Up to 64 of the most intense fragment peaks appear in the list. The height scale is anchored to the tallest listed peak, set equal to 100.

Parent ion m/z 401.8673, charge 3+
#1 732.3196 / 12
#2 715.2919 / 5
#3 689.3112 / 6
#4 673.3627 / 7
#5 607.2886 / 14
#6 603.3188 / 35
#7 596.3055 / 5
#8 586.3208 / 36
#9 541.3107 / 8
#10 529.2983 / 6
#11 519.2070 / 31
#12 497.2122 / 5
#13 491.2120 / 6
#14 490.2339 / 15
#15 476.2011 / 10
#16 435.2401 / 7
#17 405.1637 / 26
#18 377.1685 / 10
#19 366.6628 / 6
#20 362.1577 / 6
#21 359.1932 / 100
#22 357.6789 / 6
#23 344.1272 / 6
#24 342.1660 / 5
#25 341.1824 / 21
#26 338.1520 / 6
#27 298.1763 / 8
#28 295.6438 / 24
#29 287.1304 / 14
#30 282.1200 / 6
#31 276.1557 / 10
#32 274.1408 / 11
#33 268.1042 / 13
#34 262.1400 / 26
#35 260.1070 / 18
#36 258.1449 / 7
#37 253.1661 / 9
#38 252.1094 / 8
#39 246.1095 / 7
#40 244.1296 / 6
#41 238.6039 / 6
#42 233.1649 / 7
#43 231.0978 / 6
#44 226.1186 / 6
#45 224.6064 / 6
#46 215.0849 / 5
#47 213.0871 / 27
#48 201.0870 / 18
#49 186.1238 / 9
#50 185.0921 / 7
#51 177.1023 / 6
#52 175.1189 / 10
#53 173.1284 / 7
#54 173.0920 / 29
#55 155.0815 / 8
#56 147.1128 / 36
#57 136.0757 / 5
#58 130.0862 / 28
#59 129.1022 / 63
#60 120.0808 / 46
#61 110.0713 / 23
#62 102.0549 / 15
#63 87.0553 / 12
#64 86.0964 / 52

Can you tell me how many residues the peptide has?
Length: 11 residues.

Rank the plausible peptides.
- (ac)-SHHN(deam)VGGLPDK: strong, 90%

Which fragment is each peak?
147.1128 → y1
262.1400 → y2
359.1932 → y3
529.2983 → y5
586.3208 → y6
519.2070 → b4
260.1070 → b4 2+
338.1520 → b6 2+
732.3196 → b7
366.6628 → b7 2+
129.1022 → y1-H2O
130.0862 → y1-NH3
244.1296 → y2-H2O
341.1824 → y3-H2O
342.1660 → y3-NH3
715.2919 → b7-NH3
102.0549 → a1
491.2120 → a4
185.0921 → int. PD-CO
213.0871 → int. PD
86.0964 → L/I immonium
110.0713 → H immonium

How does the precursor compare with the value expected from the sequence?
The m/z should be 401.8633 in theory, so the error is +10.0 ppm.